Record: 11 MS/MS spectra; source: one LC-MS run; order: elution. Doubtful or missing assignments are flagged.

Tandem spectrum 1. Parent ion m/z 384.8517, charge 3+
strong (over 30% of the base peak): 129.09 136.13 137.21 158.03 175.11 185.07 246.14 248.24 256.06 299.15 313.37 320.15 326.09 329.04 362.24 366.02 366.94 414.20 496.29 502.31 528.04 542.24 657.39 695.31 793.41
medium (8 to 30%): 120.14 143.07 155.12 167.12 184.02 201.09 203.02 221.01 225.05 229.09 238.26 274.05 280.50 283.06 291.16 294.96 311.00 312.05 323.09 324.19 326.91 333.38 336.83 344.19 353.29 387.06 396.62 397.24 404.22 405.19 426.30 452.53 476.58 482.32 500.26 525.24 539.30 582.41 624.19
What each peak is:
- y1+ +R[+10.0083], 185.07
- y3+ +GG, 299.15
- y4+ +D, 414.20
- y5+ +Q, 542.24
- y6+ +D, 657.39
- y6++, 329.04
- y7+ +K[+8.0142], 793.41
- b4+, 496.29
- y1-H2O+, 167.12
- y5-NH3+, 525.24
- y7++ or y4-NH3+, 397.24
Best hit: MVEK[+8.0142]DQDGGR[+10.0083]
P(correct): 99%
Molecular formula: C32[13C]12H75N9[15N]6O18S | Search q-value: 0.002

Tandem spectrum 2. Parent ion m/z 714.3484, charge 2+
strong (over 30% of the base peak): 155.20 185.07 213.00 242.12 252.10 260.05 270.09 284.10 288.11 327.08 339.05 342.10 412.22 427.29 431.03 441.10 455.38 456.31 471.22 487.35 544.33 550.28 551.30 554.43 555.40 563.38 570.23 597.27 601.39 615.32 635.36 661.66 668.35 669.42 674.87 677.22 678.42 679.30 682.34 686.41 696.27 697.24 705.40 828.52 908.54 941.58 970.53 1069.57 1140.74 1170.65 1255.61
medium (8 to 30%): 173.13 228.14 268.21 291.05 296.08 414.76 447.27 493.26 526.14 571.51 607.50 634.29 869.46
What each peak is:
- y1+ +K[+8.0142], 155.20
- y2+ +P, 252.10
- y3+ +S, 339.05
- y5+ +ES, 555.40
- y6+ +L, 668.35
- y7+ +C[+57.0215], 828.52
- y7++, 414.76
- y8+ +L, 941.58
- y8++, 471.22
- y9+ +Q, 1069.57
- y10+ +A, 1140.74
- y11+ +D, 1255.61
- b2+ +AT, 173.13
- b3+ +D, 288.11
- b5+ +AQ, 487.35
- b3-H2O+, 270.09
- a3+, 260.05
- precursor-H2O++, 705.40
- y6+ isotope, 669.42
Best hit: ATDAQLC[+57.0215]LESSPK[+8.0142]
P(correct): 99%
Molecular formula: C52[13C]6H98N14[15N]2O23S | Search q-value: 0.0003

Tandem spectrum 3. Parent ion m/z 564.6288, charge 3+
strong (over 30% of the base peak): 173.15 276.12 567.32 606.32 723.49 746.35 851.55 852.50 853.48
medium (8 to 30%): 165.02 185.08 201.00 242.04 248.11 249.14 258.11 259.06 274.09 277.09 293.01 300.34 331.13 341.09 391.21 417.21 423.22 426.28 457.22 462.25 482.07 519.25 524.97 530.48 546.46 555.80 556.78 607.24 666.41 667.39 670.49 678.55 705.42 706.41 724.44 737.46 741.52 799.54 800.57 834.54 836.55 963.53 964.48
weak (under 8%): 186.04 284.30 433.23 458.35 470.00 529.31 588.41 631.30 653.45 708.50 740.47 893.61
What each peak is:
- y1+ +R[+10.0083], 185.08
- y9+, 893.61
- y10++ +R[+10.0083], 530.48
- y12++ +C[+57.0215]N, 667.39
- y14++ +GT, 746.35
- b2+ +SI, 201.00
- b3+ +G, 258.11
- b5+ +TC[+57.0215], 519.25
- b7+ +NR[+10.0083], 799.54
- y7-NH3+, 666.41
- b10-H2O++, 524.97
- b13-H2O++, 653.45
- a2+, 173.15
- b7+ isotope, 800.57
Best hit: SIGTC[+57.0215]NR[+10.0083]PLGAGEALR[+10.0083]
P(correct): 98%
Molecular formula: C56[13C]12H118N16[15N]8O23S | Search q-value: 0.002

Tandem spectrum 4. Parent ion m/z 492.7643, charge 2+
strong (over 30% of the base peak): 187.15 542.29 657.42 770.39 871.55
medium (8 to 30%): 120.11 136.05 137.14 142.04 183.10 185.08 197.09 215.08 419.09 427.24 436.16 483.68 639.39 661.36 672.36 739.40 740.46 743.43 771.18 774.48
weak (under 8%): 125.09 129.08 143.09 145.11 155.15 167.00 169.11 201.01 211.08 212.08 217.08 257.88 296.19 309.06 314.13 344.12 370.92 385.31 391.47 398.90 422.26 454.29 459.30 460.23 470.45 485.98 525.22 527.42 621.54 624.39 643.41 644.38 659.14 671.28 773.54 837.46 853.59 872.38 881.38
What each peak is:
- y1+ +R[+10.0083], 185.08
- y2+ +E, 314.13
- y3+ +I, 427.24
- y4+ +D, 542.29
- y5+ +D, 657.42
- y6+ +L, 770.39
- y7+ +T, 871.55
- y7++, 436.16
- b2+ +LT, 215.08
- b6+, 671.28
- y2-H2O+, 296.19
- y4-NH3+, 525.22
- y5-H2O+, 639.39
- b2-H2O+, 197.09
- a2+, 187.15
- a6+, 643.41
- precursor-H2O++, 483.68
- y7+ isotope, 872.38
Best hit: LTLDDIER[+10.0083]
P(correct): 99%
Molecular formula: C35[13C]6H71N7[15N]4O16 | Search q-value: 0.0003

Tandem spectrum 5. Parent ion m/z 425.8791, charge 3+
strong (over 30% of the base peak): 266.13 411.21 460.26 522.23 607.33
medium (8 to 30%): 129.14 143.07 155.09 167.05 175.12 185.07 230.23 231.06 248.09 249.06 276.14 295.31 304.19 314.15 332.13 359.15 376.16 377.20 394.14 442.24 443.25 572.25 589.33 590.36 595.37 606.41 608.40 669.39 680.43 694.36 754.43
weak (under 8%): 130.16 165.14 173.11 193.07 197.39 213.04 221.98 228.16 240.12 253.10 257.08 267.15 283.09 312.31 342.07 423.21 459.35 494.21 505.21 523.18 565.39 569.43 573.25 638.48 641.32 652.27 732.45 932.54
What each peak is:
- y1+ +R[+10.0083], 185.07
- y2+ +F, 332.13
- y3+ +Q, 460.26
- y4+ +F, 607.33
- y4++, 304.19
- y5+ +F, 754.43
- b2+ +HQ, 266.13
- b3+ +Q, 394.14
- b4+ +Q, 522.23
- b5+ +F, 669.39
- y2-H2O+, 314.15
- y3-NH3+, 443.25
- b2-H2O+, 248.09
- b2-NH3+, 249.06
- b3-H2O+, 376.16
- b4-NH3+, 505.21
- b5-NH3+, 652.27
- y1-H2O+ or y2++, 167.05
- b4+ isotope, 523.18
- y4+ isotope, 608.40
Best hit: HQQQFFQFR[+10.0083]
P(correct): 99%
Molecular formula: C53[13C]6H80N14[15N]4O14 | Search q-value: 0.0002

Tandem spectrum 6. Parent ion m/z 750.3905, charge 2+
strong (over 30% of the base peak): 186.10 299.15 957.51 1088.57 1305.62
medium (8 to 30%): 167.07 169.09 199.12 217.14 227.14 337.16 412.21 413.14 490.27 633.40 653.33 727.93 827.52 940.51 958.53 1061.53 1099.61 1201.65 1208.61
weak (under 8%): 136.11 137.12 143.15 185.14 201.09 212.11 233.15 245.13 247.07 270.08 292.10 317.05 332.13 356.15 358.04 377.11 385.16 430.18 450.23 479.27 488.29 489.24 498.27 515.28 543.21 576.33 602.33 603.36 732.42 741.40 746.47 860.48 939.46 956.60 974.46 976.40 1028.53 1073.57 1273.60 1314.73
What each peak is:
- y3+ +SNK[+8.0142], 356.15
- y5+ +YG, 576.33
- y6+ +G, 633.40
- y7+ +I, 746.47
- y8+ +N, 860.48
- y9+ +P, 957.51
- y9++, 479.27
- y10+ +M, 1088.57
- y11+ +L, 1201.65
- y12+ +I, 1314.73
- b2+ +GQ, 186.10
- b3+ +I, 299.15
- b4+ +L, 412.21
- b5+ +M, 543.21
- y9-H2O+, 939.46
- y9-NH3+, 940.51
- b2-NH3+, 169.09
- a5+, 515.28
- precursor-H2O++, 741.40
- imm(Y), 136.11
- y9+ isotope, 958.53
Best hit: GQILMPNIGYGSNK[+8.0142]
P(correct): 99%
Molecular formula: C59[13C]6H106N16[15N]2O20S | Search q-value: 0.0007

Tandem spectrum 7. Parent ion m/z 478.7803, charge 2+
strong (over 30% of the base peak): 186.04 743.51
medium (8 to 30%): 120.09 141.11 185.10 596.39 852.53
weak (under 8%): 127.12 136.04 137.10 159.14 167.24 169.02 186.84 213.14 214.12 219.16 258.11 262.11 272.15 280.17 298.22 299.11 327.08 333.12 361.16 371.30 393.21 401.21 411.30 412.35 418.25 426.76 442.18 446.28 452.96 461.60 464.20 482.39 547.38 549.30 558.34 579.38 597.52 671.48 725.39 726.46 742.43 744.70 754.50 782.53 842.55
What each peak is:
- y1+ +R[+10.0083], 185.10
- y2+ +I, 298.22
- y3+ +L, 411.30
- y4+ +A, 482.39
- y5+ +N, 596.39
- y6+ +F, 743.51
- y7+ +V, 842.55
- b2+ +NV, 214.12
- b3+ +F, 361.16
- y2-H2O+, 280.17
- y5-NH3+, 579.38
- a2+, 186.04
- a3+, 333.12
- imm(F), 120.09
- y3+ isotope, 412.35
- y5+ isotope, 597.52
- y6+ isotope, 744.70
Best hit: NVFNALIR[+10.0083]
P(correct): 99%
Molecular formula: C37[13C]6H71N9[15N]4O11 | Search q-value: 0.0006

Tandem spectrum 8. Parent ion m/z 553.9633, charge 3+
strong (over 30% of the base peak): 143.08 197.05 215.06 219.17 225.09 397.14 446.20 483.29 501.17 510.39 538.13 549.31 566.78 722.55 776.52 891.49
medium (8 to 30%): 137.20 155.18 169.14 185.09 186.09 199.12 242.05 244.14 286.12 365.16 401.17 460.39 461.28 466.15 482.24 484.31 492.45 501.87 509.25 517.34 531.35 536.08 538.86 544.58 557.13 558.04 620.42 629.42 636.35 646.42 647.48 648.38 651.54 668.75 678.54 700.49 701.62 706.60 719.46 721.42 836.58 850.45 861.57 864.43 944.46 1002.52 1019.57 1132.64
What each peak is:
- y1+ +K[+8.0142], 155.18
- y4+ +NIT, 483.29
- y5+ +H, 620.42
- y6+ +V, 719.46
- y7+ +G, 776.52
- y8+ +D, 891.49
- y8++, 446.20
- y9+ +Q, 1019.57
- y9++, 510.39
- y10+ +I, 1132.64
- y10++, 566.78
- b12++, 646.42
- y1-H2O+, 137.20
- b2-H2O+, 225.09
- b4-H2O+, 397.14
- a2+, 215.06
Best hit: ELDGIIQDGVHNITK[+8.0142]
P(correct): 99%
Molecular formula: C65[13C]6H118N18[15N]2O25 | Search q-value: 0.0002

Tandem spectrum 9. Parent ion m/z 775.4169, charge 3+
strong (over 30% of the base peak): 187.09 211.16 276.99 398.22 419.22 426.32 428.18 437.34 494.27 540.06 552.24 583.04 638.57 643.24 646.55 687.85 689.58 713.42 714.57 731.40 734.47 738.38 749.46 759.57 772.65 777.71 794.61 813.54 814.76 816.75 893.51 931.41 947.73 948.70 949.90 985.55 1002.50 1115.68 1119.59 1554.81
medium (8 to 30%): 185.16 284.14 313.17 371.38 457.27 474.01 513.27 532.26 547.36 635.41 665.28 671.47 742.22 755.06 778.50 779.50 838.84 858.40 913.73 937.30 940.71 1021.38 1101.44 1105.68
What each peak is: no ion series assigned
Best hit: none found

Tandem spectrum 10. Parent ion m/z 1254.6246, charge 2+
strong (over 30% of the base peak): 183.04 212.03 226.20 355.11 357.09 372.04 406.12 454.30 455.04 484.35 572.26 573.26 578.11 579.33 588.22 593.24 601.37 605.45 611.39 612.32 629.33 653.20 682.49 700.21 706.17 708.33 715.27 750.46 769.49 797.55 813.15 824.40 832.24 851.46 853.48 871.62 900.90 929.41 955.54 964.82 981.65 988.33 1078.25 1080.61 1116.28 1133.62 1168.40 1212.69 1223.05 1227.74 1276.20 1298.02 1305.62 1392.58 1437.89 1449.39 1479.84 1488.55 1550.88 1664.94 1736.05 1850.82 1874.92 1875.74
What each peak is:
- y3+ +WLK[+8.0142], 454.30
- y4+ +F, 601.37
- y6+ +YS, 851.46
- y10+, 1305.62
- y11+ +S, 1392.58
- y12+ +S, 1479.84
- y13+ +A, 1550.88
- y14+ +N, 1664.94
- y15+ +A, 1736.05
- y16+ +D, 1850.82
Best hit: ATGATQQDANASSLLDIYSFWLK[+8.0142]
P(correct): 99%
Molecular formula: C106[13C]6H170N26[15N]2O37 | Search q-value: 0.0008

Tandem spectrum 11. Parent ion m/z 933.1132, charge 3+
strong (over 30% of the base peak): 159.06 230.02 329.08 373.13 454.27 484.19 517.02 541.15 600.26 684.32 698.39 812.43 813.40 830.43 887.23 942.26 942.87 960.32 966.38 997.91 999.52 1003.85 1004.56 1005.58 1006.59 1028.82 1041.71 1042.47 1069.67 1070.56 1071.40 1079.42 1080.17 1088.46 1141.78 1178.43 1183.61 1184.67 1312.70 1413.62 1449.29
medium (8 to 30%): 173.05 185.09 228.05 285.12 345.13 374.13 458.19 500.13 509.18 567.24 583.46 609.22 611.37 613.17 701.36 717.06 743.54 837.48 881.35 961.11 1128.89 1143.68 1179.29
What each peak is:
- y4+, 454.27
- y5+ +L, 567.24
- y6+ +M, 698.39
- y7+ +D, 813.40
- y8+ +W, 999.52
- y8++, 500.13
- y9+ +A, 1070.56
- y10+ +L, 1183.61
- y11+ +E, 1312.70
- b3+ +SLQ, 329.08
- b4+ +E, 458.19
- b6+ +NE, 701.36
- b7+ +E, 830.43
- b9+ +EE, 1088.46
- b13++, 743.54
- b6-NH3+, 684.32
- b18-H2O++, 1041.71
- a2+, 173.05
- imm(W), 159.06
- y9+ isotope, 1071.40
- y10+ isotope, 1184.67
Best hit: SLQENEEEEIGNLELAWDMLDLAK[+8.0142]
P(correct): 99%
Molecular formula: C114[13C]6H189N27[15N]2O45S | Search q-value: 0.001

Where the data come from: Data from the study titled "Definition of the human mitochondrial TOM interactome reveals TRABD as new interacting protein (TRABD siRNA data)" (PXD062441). Species: Homo sapiens. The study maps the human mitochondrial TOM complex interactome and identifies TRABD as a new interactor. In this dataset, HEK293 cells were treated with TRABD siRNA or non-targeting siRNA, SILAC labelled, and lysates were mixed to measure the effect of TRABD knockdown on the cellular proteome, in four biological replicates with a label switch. The sample: strain: HEK293 Flp-In T-REx; material: whole cell lysate; medium: SILAC DMEM high glucose with 10% dialyzed FBS; time: 72 h after siRNA transfection; silac mix: TRABD siRNA versus non-targeting siRNA. Digestion: trypsin. Mass spectrometer Orbitrap Ascend, fragmentation HCD. Low-resolution MS/MS; allow 0.5 m/z on fragment masses.